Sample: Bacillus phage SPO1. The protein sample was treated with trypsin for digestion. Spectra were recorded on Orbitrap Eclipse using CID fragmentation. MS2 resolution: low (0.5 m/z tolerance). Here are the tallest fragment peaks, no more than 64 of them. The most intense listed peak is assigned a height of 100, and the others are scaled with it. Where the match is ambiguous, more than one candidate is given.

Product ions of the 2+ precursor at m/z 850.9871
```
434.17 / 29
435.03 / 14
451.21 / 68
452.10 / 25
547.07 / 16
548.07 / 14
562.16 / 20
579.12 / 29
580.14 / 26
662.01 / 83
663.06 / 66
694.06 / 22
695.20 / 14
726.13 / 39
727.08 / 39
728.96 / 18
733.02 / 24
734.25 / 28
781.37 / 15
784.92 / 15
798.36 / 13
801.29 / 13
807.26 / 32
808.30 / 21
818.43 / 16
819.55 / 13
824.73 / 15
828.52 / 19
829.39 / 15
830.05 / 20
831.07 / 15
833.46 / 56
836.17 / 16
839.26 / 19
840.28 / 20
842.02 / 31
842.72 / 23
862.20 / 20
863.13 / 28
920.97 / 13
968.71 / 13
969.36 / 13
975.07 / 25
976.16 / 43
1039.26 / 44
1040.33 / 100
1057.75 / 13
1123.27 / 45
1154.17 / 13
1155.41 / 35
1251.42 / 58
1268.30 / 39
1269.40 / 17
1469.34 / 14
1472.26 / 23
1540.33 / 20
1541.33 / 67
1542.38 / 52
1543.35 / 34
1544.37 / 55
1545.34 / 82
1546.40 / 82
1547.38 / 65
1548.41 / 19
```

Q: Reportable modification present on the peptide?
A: Yes, a TMTpro tag on the N-terminus and a TMTpro tag on K9.

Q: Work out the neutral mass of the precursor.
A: The m/z less the proton mass (1.00728), all multiplied by 2, is 1699.960 Da.

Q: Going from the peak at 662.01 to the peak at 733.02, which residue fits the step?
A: The two peaks differ by 71.01; this matches alanine (A), residue mass 71.04.

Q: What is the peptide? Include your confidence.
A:
1. [+304.2071]-ELDAELFQK[+304.2071] 99%

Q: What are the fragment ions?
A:
b3	662.01
y1	451.21
y6	1039.26
y3	726.13
precursor-H2O++	842.02
b1 or y1-NH3	434.17
y2	579.12
y1 iso1	452.10
b4	733.02
b5	862.20
y2-NH3	562.16
y4	839.26
b2	547.07
y7	1154.17